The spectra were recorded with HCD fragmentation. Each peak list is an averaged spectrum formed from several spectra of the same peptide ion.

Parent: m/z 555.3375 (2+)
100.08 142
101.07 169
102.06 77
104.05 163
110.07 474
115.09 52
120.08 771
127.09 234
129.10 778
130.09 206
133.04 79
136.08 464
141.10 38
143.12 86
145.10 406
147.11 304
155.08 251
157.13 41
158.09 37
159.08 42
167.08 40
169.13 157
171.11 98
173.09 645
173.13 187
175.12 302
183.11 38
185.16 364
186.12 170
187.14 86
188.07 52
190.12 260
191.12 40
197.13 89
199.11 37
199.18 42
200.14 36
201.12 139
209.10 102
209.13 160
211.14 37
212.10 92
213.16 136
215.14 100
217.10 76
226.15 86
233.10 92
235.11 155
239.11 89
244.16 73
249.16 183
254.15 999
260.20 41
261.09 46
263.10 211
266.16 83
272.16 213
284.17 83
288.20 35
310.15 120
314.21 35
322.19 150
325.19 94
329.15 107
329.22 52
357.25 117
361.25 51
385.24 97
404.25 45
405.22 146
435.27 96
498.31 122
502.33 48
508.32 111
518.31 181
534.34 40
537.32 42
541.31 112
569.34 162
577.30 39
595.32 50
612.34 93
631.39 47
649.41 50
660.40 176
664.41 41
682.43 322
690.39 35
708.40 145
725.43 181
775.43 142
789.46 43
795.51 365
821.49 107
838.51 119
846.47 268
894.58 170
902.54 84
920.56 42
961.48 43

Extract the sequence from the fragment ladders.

The precursor m/z of 555.3375 at charge 2+ translates to a neutral mass of 1108.660 Da.

y series, C-terminal end first, starting from the mass of water plus a proton (19.018):
y1 190.12: +171.10 = K(+43.01)
y3 404.25: +214.13 = possibly L/I + T (order not shown)
y4 541.31: +137.06 = H
y5 612.34: +71.03 = A
y6 725.43: +113.09 = L/I
y7 838.51: +113.08 = L/I
Last y ion to whole peptide (MH+): 271.16 = a gap, not read here

Start at 1.007 (a proton) and follow the b series from the N-terminus:
b2 173.09: +172.08 = possibly A + T (order not shown)
b3 272.16: +99.07 = V
b4 385.24: +113.08 = L/I
b ion 920.56: +535.32 = a gap, not read here
The gap from the last b ion to the whole peptide (MH+, less water) is 171.10, which corresponds to K(+43.01)

Partial sequence: <172.08>VLLAH<214.13>K(carb). L stands for leucine or isoleucine, which have the same mass.

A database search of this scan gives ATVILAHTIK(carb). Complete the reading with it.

AT accounts for the 172.08 gap (calc. 172.085).
TI accounts for the 214.13 gap (calc. 214.132).
Total: 1108.660 Da calculated, 1108.660 Da from the precursor.

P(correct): 99%
Marked peaks: imm H at 110.07; a2 at 145.10; b2-H2O at 155.08; b2 at 173.09; y1 at 190.12; y1 13C at 191.12; a3 at 244.16; b3-H2O at 254.15; b3 at 272.16; internal AHT at 310.15; internal TVI at 314.21; internal LAH at 322.19; a4 at 357.25; b4 at 385.24; y3 at 404.25; internal ILAH at 435.27; y4 at 541.31; y5-NH3 at 595.32; y5 at 612.34; y6-NH3 at 708.40; y6 at 725.43; b8-H2O at 789.46; y7-NH3 at 821.49; y7 at 838.51; b9-H2O at 902.54; b9 at 920.56